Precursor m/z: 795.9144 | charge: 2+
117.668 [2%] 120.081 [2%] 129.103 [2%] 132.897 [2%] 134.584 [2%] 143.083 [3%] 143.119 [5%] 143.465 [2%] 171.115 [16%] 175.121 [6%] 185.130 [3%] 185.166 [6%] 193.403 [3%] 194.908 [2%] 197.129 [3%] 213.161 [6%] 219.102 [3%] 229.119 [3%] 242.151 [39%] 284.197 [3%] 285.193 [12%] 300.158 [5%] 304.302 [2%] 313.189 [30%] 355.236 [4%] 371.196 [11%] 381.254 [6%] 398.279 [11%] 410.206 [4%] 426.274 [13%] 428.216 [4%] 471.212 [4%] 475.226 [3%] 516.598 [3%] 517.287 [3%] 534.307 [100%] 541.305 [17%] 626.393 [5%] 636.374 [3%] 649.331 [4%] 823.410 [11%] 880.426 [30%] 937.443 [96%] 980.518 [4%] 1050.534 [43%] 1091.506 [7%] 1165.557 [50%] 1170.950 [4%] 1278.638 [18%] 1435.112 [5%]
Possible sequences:
1) GLAALDLGGSSDPYVR (secure, 99%)
Modifications: none | Observed mass: 1589.814 Da | Order taken from the database: G1-L2, P13-V15
Annotation:
534.307	y4
937.443	y9
1165.557	y11
1050.534	y10
242.151	b3
313.189	b4
880.426	y8
1278.638	y12
541.305	b6
171.115	b2
426.274	b5
285.193	a4
398.279	a5
371.196	internal-AALD
823.410	y7
175.121	y1
143.119	a2
300.158	internal-ALD
649.331	y5
636.374	b7-H2O
517.287	y4-NH3
143.083	internal-AA
185.130	internal-LA
229.119	internal-LD

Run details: The biological source of the sample is Homo sapiens. Fragmentation = HCD.